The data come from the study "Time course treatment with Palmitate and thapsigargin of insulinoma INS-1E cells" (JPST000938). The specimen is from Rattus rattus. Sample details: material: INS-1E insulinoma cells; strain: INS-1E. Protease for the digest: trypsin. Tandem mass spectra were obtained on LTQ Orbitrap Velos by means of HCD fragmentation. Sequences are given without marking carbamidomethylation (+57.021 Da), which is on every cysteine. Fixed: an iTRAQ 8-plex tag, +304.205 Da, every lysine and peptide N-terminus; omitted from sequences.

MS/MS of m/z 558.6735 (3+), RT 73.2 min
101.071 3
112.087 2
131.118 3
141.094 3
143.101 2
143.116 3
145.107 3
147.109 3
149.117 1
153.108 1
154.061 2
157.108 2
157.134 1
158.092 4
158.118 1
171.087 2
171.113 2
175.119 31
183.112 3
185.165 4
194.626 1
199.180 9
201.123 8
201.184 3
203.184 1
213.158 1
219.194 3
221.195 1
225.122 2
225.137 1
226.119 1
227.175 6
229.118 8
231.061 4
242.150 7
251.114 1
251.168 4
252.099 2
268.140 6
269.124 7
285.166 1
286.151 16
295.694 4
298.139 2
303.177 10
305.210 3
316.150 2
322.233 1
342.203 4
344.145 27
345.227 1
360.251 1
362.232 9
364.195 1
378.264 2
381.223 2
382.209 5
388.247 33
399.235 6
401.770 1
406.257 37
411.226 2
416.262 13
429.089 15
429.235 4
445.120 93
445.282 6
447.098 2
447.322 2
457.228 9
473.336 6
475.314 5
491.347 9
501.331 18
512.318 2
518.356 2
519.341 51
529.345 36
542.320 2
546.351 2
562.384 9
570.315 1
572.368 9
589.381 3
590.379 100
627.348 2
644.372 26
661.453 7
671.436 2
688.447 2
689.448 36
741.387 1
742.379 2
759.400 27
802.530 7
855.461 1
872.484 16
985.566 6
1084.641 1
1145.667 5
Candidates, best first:
1. TIAVLLDDILQR 99%
PTMs: only the fixed ones | Chemical formula: C68[13C]7H132N19[15N]O22 | Calculated monoisotopic mass: 1673.0030 Da | Matched intensity: 69% | Backbone bonds with an ion: 11 of 11 | Precursor neutral mass: 1672.999 Da | Residues the ladder does not order: none
Peak annotations:
175.119  y1
303.177  y2
416.262  y3
529.345  y4
644.372  y5
759.400  y6
872.484  y7
985.566  y8
1084.641  y9
406.257  b1
519.341  b2
590.379  b3
689.448  b4
802.530  b5
1145.667  b8
157.108  y1-H2O
158.092  y1-NH3
285.166  y2-H2O
286.151  y2-NH3
399.235  y3-NH3
512.318  y4-NH3
627.348  y5-NH3
741.387  y6-H2O
742.379  y6-NH3
855.461  y7-NH3
501.331  b2-H2O
572.368  b3-H2O
671.436  b4-H2O
378.264  a1
491.347  a2
562.384  a3
661.453  a4
143.116  int(AV-CO)
171.113  int(AV)
185.165  int(VL-CO)
199.180  int(LL-CO)
201.123  int(LD-CO)
213.158  int(VL)
227.175  int(LL)
229.118  int(LD)
231.061  int(DD)
242.150  int(LQ)
342.203  int(LLD)
344.145  int(LDD)
457.228  int(LLDD)
101.071  immonium Q
112.087  immonium R-NH3
305.210  intact tag